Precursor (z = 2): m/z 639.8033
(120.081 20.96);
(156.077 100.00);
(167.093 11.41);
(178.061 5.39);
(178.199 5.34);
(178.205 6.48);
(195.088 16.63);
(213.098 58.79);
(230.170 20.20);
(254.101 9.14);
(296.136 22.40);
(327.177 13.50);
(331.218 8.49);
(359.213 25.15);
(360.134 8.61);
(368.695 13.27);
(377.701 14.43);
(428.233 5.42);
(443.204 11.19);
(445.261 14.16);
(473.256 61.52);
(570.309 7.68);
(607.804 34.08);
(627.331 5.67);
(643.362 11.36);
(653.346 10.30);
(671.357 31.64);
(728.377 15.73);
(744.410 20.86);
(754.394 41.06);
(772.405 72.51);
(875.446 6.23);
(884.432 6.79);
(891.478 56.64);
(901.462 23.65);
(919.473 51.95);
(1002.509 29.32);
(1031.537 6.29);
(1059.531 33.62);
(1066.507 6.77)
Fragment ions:
y(1): 156.077
y(2): 213.098
y(3): 360.134
b(1): 359.213
b(2): 473.256
b(3): 570.309
b(4): 671.357
b(5): 772.405
b(6): 919.473
b(7): 1066.507
y(2)-H2O: 195.088
y(3)-CH4SO: 296.136
y(4)-CH4SO: 443.204
b(4)-H2O: 653.346
b(5)-H2O: 754.394
b(6)-H2O: 901.462
b(7)-CH4SO: 1002.509
b(8)-CH4SO: 1059.531
a(1): 331.218
a(2): 445.261
a(4): 643.362
a(5): 744.410
a(6): 891.478
precursor-CH4SO++: 607.804
imm F: 120.081
cleaved tag: 230.170
Putative IDs:
1. (+229.16)-ENPTTFM(+15.99)GH (very strong, 99%)
Calculated monoisotopic mass: 1277.5913 Da; Matched intensity: 86%; Bonds covered: 8 of 8; Residues the ladder does not order: none

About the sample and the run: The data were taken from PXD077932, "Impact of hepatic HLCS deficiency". Species sampled: Mus musculus. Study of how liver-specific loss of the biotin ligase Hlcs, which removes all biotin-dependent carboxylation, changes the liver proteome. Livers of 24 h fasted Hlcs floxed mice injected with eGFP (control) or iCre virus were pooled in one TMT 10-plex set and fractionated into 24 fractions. Sample details: run type: fraction series; material: liver; genotype: Hlcs floxed; time: 24 h fasted; tmt mix: eGFP-injected control and iCre-injected Hlcs liver knockout; fraction: 7. Proteins were digested with trypsin. Acquisition: HCD on Orbitrap Fusion Lumos.